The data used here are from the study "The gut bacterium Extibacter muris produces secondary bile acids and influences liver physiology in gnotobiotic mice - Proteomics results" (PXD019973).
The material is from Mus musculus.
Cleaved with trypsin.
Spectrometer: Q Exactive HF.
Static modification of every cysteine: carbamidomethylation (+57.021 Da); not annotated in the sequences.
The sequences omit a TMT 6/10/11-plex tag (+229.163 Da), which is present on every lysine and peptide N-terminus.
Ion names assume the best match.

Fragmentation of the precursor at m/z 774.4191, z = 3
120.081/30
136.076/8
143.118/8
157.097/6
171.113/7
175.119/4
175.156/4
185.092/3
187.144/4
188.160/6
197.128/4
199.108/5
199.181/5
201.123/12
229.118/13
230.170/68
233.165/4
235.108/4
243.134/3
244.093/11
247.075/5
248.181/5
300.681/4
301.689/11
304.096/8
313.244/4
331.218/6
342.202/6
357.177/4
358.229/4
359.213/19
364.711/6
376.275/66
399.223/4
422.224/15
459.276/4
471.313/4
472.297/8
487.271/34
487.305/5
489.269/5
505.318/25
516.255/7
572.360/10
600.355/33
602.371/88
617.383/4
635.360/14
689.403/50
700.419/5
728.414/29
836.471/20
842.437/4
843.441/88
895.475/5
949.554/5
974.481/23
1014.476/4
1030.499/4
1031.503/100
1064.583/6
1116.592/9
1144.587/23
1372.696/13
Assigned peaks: 120.081 imm F, 143.118 int GL-CO, 157.097 int SP-CO, 171.113 int GL, 185.092 int SP, 201.123 int ID-CO, 229.118 int ID, 230.170 tag ion, 235.108 int FS, 244.093 int QD, 247.075 int DM, 301.689 y3 2+, 304.096 int DMG, 331.218 a1, 342.202 int LID, 357.177 int LQD, 359.213 b1, 376.275 y1, 399.223 int GLID, 459.276 a2, 487.271 b2, 487.305 y2-H2O, 489.269 int IDLF, 505.318 y2, 572.360 a3, 600.355 b3, 602.371 y3, 689.403 y4, 700.419 a4, 728.414 b4, 836.471 y5, 843.441 b5, 949.554 y6, 974.481 b6, 1014.476 b7-NH3, 1031.503 b7, 1064.583 y7, 1116.592 a8, 1144.587 b8, 1372.696 b10
Ranking:
* EQLQDMGLIDLFSPEK	firm, 99%
PTMs: only the fixed ones; Formula: C98[13C]8H171N21[15N]2O32S; Bonds covered: 15 of 15; Observed mass: 2320.235 Da